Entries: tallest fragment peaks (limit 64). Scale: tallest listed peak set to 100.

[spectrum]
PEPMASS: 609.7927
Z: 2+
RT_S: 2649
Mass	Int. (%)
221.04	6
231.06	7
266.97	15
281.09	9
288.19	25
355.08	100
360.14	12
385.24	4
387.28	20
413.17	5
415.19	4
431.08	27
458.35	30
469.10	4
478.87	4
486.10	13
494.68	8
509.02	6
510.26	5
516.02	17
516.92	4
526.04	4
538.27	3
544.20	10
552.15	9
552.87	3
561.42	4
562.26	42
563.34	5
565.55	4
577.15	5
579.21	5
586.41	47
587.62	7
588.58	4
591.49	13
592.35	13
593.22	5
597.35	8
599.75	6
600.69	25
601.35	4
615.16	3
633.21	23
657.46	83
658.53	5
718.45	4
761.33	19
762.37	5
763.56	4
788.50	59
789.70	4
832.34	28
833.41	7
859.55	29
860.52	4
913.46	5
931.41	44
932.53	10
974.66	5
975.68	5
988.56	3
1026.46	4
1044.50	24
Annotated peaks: y2 +LR = 288.19, y3 +V = 387.28, y4 +A = 458.35, y5 +Q = 586.41, y6 +A = 657.46, y7 +M = 788.50, y8 +A = 859.55, y9 +E = 988.56, y9^2+ = 494.68, b2 +DD = 231.06, b3 +E = 360.14, b4 +A = 431.08, b5 +M = 562.26, b6 +A = 633.21, b7 +Q = 761.33, b8 +A = 832.34, b9 +V = 931.41, b10 +L = 1044.50, b4-H2O = 413.17, b5-H2O = 544.20, b6-H2O = 615.16, b9-H2O = 913.46, b10-H2O = 1026.46, precursor-H2O^2+ = 600.69, b5 isotope = 563.34, y6 isotope = 658.53, b7 isotope = 762.37, y7 isotope = 789.70, b8 isotope = 833.41, y8 isotope = 860.52, b9 isotope = 932.53
Possible sequences:
- DDEAMAQAVLR [0.99]
Calculated monoisotopic mass: 1217.5710 Da; Mass error: -0.2 ppm; Share of listed intensity explained: 67%; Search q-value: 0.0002; Precursor neutral mass: 1217.571 Da; Residues whose order the peaks leave open: none

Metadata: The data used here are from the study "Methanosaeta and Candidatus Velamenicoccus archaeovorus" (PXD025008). Recorded for this sample: run type: fraction series; organism: Methanosaeta and Candidatus Velamenicoccus archaeovorus (enrichment culture); material: cells; medium: methanogenic medium with limonene as carbon source; extract: 10 000 S pellet (10kS cells); fraction: gel slice 01. For digestion, trypsin was used. Acquisition details: instrument LTQ Orbitrap Velos, fragmentation CID. The fragment scans are low resolution (about ±0.5 m/z).